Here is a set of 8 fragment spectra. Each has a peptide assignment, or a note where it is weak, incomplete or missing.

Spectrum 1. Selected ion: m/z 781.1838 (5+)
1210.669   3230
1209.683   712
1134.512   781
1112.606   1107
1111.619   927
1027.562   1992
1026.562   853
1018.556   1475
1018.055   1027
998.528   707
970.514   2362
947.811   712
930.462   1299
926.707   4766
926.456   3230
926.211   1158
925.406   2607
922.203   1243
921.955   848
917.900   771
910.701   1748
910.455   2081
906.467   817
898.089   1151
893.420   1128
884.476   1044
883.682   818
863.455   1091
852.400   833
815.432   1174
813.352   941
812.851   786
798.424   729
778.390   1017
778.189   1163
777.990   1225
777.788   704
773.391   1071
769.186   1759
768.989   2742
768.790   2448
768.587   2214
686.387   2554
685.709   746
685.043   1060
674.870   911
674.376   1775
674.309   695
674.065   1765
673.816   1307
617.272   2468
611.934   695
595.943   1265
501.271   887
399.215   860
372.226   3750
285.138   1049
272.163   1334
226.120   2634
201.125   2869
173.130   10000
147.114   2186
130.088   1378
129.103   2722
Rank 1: SIAIMRPN[Deamidated]NLVHFTESKLPQMETEGM[Oxidation]DEGKEPQK [75%]; SIAIMRPN[Deamidated]NLVHFTESKLPQM[Oxidation]ETEGMDEGKEPQK [15%]; SIAIMRPNN[Deamidated]LVHFTESKLPQMETEGM[Oxidation]DEGKEPQK [5%]
These differ only in where the modification sits.
Assigned peaks (best match):
- y1-18, 129.103
- y1-17, 130.088
- y1, 147.114
- a2, 173.130
- b2, 201.125
- internal PQ, 226.120
- b3, 272.163
- internal HF, 285.138
- y3, 372.226
- y7-18(2+), 399.215
- y4, 501.271
- y16(3+), 617.272
- b12(2+), 674.376
- b18(3+), 685.043
- y6, 686.387
- p-17(5+), 777.788
- p-17(5+)+i, 777.990
- p-17(5+)+2i, 778.189
- p-17(5+)+3i, 778.390
- b14(2+), 798.424
- y14(2+), 812.851
- y14(2+)+i, 813.352
- y7, 815.432
- y22(3+), 852.400
- b8, 884.476
- y23(3+), 898.089
- b16(2+), 906.467
- y16(2+), 925.406
- y8, 930.462
- b17(2+), 970.514
- b9, 998.528
- b18-18(2+), 1018.055
- b18-17(2+), 1018.556
- y10, 1134.512
- b11, 1210.669

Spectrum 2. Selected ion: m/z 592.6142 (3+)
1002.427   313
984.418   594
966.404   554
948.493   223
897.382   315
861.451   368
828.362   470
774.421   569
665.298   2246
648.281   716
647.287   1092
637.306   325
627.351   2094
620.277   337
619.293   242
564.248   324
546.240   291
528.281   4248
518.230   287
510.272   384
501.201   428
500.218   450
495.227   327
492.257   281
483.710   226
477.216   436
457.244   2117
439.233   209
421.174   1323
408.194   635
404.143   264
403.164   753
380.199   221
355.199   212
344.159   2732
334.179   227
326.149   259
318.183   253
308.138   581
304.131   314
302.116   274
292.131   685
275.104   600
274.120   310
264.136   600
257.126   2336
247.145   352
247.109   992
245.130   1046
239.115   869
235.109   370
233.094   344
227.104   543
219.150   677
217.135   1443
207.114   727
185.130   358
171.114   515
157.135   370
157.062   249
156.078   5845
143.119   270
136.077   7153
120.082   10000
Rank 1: QYEPFYSSFVALSTH [99%]
Mass error: +0.3 ppm | Intensity explained: 89% | Bonds covered: 13 of 14
Assigned peaks:
- imm F, 120.082
- imm Y, 136.077
- internal VA-28, 143.119
- y1, 156.078
- internal AL-28, 157.135
- internal VA, 171.114
- internal AL, 185.130
- internal SF-28, 207.114
- internal PF-28, 217.135
- internal FV-28, 219.150
- internal EP, 227.104
- internal SF, 235.109
- y2-18, 239.115
- internal PF, 245.130
- internal FV, 247.145
- y2, 257.126
- a2, 264.136
- b2-18, 274.120
- b2-17, 275.104
- b2, 292.131
- internal FVA, 318.183
- y3-18, 326.149
- internal SFV, 334.179
- y3, 344.159
- b3-18, 403.164
- internal PFY, 408.194
- b3, 421.174
- y4-18, 439.233
- y4, 457.244
- internal PFYS, 495.227
- b4-18, 500.218
- b4-17, 501.201
- y5-18, 510.272
- b4, 518.230
- y5, 528.281
- y6, 627.351
- a5, 637.306
- b5-18, 647.287
- b5, 665.298
- y7, 774.421
- b6, 828.362
- y8, 861.451
- b7-18, 897.382
- y9, 948.493
- b8-18, 984.418
- b8, 1002.427

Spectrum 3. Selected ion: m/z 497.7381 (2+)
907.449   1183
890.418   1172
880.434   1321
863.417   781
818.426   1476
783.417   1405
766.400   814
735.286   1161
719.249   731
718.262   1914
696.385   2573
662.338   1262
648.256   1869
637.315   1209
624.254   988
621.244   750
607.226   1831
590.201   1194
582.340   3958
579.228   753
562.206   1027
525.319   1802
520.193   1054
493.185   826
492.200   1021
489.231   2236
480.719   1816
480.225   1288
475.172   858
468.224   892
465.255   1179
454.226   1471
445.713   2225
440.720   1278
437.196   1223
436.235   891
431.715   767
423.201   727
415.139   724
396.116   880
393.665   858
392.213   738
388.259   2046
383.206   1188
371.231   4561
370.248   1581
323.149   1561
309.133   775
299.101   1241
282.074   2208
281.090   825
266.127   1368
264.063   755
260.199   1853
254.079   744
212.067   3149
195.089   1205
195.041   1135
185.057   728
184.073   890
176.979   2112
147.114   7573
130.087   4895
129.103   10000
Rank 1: NN[Ammonia-loss]SNGHQLK [70%]; N[Ammonia-loss]NSNGHQLK [5%]
These differ only in where the modification sits.
Assigned peaks (best match):
- y1-18, 129.103
- y1-17, 130.087
- y1, 147.114
- a2, 184.073
- internal N[Ammonia-loss]S, 185.057
- b2-17, 195.041
- internal GH, 195.089
- b2, 212.067
- y2, 260.199
- internal HQ, 266.127
- b3-18, 281.090
- b3-17, 282.074
- b3, 299.101
- internal NGH, 309.133
- internal GHQ, 323.149
- y3-18, 370.248
- y3-17, 371.231
- y7-18(2+), 383.206
- y3, 388.259
- y7(2+), 392.213
- b4-17, 396.116
- y8-18(2+), 431.715
- internal GHQL, 436.235
- y8(2+), 440.720
- p-17(2+), 489.231
- y4, 525.319
- a6, 579.228
- y5, 582.340
- b6-17, 590.201
- b6, 607.226
- y6, 696.385
- b7-17, 718.262
- b7, 735.286
- y7, 783.417
- y8, 880.434

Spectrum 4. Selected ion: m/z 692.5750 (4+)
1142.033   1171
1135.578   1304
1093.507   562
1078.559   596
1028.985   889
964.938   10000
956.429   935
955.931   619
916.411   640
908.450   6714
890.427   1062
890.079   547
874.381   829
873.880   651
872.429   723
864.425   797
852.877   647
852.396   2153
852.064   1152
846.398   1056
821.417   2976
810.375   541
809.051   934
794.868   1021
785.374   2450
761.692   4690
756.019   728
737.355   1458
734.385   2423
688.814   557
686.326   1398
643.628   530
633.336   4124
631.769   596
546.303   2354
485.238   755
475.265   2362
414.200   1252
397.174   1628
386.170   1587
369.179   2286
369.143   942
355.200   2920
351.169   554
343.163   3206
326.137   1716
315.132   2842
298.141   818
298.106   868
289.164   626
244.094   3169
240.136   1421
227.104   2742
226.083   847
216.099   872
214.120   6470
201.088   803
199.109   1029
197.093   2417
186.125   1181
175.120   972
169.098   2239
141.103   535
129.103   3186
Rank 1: VNEAAPEKPQDDSGTAGGISSTSASVNR with a sodium ion in place of a proton (+21.982 Da); the site is not settled [90%]
Assigned peaks:
- internal AP-28, 141.103
- internal AP, 169.098
- y1, 175.120
- a2, 186.125
- b2-17, 197.093
- internal PE-28, 199.109
- internal EA, 201.088
- b2, 214.120
- internal NE-28, 216.099
- internal NE-18, 226.083
- internal PE, 227.104
- internal AAP, 240.136
- internal NE, 244.094
- y2, 289.164
- internal APE, 298.141
- internal NEA, 315.132
- b3-17, 326.137
- b3, 343.163
- internal PEK, 355.200
- internal EAAP, 369.179
- internal NEAA, 386.170
- b4-17, 397.174
- b4, 414.200
- y4, 475.265
- b5, 485.238
- y5, 546.303
- y6, 633.336
- y21(3+), 686.326
- y7, 734.385
- y23(3+), 761.692
- y24(3+), 785.374
- y17(2+), 794.868
- y25(3+), 809.051
- y8, 821.417
- y26(3+), 852.064
- y26(3+)+i, 852.396
- b18(2+), 873.880
- b18(2+)+i, 874.381
- y27(3+), 890.079
- y9, 908.450
- y19(2+), 916.411
- y20-18(2+), 955.931
- y20-17(2+), 956.429
- y20(2+), 964.938
- y21(2+), 1028.985
- y11, 1078.559
- y22(2+), 1093.507
- y12, 1135.578
- y23(2+), 1142.033

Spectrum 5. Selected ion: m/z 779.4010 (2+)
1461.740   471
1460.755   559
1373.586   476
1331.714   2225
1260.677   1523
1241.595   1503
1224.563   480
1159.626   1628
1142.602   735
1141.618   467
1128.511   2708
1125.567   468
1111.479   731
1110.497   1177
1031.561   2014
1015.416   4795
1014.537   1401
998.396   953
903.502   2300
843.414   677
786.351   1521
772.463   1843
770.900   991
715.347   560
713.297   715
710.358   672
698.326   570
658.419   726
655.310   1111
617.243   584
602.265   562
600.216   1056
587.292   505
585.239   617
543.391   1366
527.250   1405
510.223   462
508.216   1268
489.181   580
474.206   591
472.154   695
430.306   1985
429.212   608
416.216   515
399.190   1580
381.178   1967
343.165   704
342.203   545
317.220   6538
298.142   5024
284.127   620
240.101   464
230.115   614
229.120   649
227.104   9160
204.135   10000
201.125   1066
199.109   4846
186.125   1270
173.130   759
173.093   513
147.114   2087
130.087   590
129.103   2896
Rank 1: PEATQQMNDLIIGK [99%]
Mass error: +0.4 ppm | Intensity explained: 88% | Bonds covered: 13 of 13
Assigned peaks:
- y1-18, 129.103
- y1-17, 130.087
- y1, 147.114
- internal AT, 173.093
- y2-18, 186.125
- a2, 199.109
- internal DL-28, 201.125
- y2, 204.135
- b2, 227.104
- internal DL, 229.120
- internal TQ, 230.115
- b3, 298.142
- y3, 317.220
- internal DLI, 342.203
- internal NDL, 343.165
- b4-18, 381.178
- b4, 399.190
- internal ATQQ, 429.212
- y4, 430.306
- internal MNDL, 474.206
- internal QMND, 489.181
- b5-17, 510.223
- b5, 527.250
- y5, 543.391
- b6, 655.310
- y6, 658.419
- p-17(2+), 770.900
- y7, 772.463
- b7, 786.351
- y8, 903.502
- b9-17, 998.396
- y9-17, 1014.537
- b9, 1015.416
- y9, 1031.561
- b10-18, 1110.497
- b10-17, 1111.479
- b10, 1128.511
- y10-18, 1141.618
- y10-17, 1142.602
- y10, 1159.626
- b11-17, 1224.563
- b11, 1241.595
- y11, 1260.677
- y12, 1331.714
- y13, 1460.755

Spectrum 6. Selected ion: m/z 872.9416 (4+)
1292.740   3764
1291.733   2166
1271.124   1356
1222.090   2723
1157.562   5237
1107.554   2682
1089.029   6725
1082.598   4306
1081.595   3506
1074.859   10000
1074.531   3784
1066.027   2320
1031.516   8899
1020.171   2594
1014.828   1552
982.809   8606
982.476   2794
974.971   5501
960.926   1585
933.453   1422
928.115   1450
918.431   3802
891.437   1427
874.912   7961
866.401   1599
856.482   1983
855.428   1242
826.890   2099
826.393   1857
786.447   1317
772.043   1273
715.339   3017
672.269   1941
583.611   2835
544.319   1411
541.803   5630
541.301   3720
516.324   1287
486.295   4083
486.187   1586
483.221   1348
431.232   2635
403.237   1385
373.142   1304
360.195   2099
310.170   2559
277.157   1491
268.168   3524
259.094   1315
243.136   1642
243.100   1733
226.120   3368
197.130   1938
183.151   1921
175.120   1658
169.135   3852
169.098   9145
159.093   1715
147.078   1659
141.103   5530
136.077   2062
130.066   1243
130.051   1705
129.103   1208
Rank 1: APVYLFEQVQHN[Deamidated]LLSPPFGWASGSQDSNSRR [85%]
Mass error: +13.3 ppm | Intensity explained: 65% | Bonds covered: 15 of 30
Assigned peaks:
- imm Y, 136.077
- a2, 141.103
- imm W, 159.093
- b2, 169.098
- internal PV-28, 169.135
- y1, 175.120
- internal PV, 197.130
- b3, 268.168
- internal YL, 277.157
- y5(2+), 310.170
- internal PVY, 360.195
- a4, 403.237
- b4, 431.232
- a5, 516.324
- b5, 544.319
- y16(3+), 583.611
- y21(3+), 772.043
- y15(2+), 826.393
- y15(2+)+i, 826.890
- y16-17(2+), 866.401
- y16(2+), 874.912
- y17(2+), 918.431
- y25(3+), 933.453
- y18(2+), 974.971
- y26(3+), 982.476
- y26(3+)+i, 982.809
- y27(3+), 1020.171
- y19(2+), 1031.516
- y28(3+), 1074.531
- y28(3+)+i, 1074.859
- y20(2+), 1089.029
- y29(3+), 1107.554
- y21(2+), 1157.562
- y23(2+), 1271.124

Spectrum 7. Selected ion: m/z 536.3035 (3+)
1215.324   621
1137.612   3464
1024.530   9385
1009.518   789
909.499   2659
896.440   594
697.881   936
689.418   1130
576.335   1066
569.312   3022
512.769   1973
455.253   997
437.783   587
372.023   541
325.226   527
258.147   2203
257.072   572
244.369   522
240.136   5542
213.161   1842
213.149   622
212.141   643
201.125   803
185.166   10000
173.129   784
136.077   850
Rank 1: LVGTVLN[Deamidated]GYLC[Carbamidomethyl]LRK [90%]
Mass error: -1.6 ppm | Intensity explained: 89% | Bonds covered: 6 of 13
Assigned peaks:
- imm Y, 136.077
- internal TV-28, 173.129
- a2, 185.166
- internal TV, 201.125
- b2, 213.161
- internal VGT-18, 240.136
- internal VGT, 258.147
- y7(2+), 455.253
- y8(2+), 512.769
- y9(2+), 569.312
- y4, 576.335
- y5, 689.418
- y12(2+), 697.881
- y7, 909.499
- y8, 1024.530
- y9, 1137.612

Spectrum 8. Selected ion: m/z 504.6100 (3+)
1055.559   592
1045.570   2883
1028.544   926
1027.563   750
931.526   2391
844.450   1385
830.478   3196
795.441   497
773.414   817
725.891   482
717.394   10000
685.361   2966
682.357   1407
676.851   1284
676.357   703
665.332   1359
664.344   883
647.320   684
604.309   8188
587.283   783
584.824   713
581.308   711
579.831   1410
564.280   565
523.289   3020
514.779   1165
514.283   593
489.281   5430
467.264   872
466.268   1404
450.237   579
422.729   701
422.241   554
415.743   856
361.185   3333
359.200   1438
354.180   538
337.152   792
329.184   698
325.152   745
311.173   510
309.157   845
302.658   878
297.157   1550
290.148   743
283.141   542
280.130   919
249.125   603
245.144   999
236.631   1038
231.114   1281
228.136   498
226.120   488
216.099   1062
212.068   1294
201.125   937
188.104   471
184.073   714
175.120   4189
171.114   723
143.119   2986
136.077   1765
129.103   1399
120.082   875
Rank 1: AVS[Dehydrated]NINTLLDKADR [85%]
Mass error: -1.4 ppm | Intensity explained: 77% | Bonds covered: 11 of 13
Assigned peaks:
- a2, 143.119
- b2, 171.114
- y1, 175.120
- internal S[Dehydrated]N, 184.073
- internal NT-28, 188.104
- internal NT, 216.099
- internal NI, 228.136
- y4-17(2+), 236.631
- y4(2+), 245.144
- internal VS[Dehydrated]N, 283.141
- y2, 290.148
- internal S[Dehydrated]NI, 297.157
- y5(2+), 302.658
- internal INT-18, 311.173
- internal INT, 329.184
- b4-17, 337.152
- b4, 354.180
- y6(2+), 359.200
- y3, 361.185
- y7(2+), 415.743
- b5-17, 450.237
- y8(2+), 466.268
- b5, 467.264
- y4, 489.281
- y9-18(2+), 514.283
- y9-17(2+), 514.779
- y9(2+), 523.289
- b6-17, 564.280
- y10(2+), 579.831
- b6, 581.308
- y5-17, 587.283
- y5, 604.309
- b7-18, 664.344
- b7-17, 665.332
- b7, 682.357
- y6, 717.394
- b8, 795.441
- y7, 830.478
- y8, 931.526
- y9-18, 1027.563
- y9-17, 1028.544
- y9, 1045.570

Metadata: The digest was prepared with trypsin. Mass spectrometer Orbitrap Exploris 480, fragmentation HCD.